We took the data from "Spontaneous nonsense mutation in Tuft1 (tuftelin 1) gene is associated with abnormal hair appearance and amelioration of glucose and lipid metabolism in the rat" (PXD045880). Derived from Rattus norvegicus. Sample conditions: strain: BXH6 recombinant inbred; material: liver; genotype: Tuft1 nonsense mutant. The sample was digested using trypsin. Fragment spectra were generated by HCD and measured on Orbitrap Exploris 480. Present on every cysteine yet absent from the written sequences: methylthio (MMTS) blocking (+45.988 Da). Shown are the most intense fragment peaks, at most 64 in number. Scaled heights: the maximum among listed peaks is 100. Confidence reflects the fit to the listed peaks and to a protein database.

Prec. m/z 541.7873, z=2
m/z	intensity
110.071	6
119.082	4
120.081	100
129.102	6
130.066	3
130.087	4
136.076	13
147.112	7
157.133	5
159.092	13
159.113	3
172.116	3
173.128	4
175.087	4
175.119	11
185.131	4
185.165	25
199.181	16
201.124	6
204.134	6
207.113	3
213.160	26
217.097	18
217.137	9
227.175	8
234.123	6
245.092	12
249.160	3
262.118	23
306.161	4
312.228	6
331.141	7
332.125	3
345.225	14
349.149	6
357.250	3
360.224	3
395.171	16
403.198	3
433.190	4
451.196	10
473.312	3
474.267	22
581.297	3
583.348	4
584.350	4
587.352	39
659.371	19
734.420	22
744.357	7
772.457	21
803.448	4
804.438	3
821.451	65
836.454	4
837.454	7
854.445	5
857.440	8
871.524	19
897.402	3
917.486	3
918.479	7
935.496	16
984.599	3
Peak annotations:
F immonium: 120.081
y7: 821.451
y5: 587.352
b2: 262.118
y6: 734.420
y4: 474.267
y8: 935.496
y3: 345.225
b2-NH3: 245.092
y1: 175.119
b3-H2O: 331.141
b3: 349.149
a2: 234.123
y7-H2O: 803.448
y8-H2O: 917.486
b3-NH3: 332.125
Leading candidate: FNSFLEGLR [99%]
Modified residues: none
Mass error: +4.1 ppm
Intensity explained: 49%
Cleavages seen: 7 of 8
Measured neutral mass: 1081.560 Da
Residues whose order the peaks leave open: G7-L8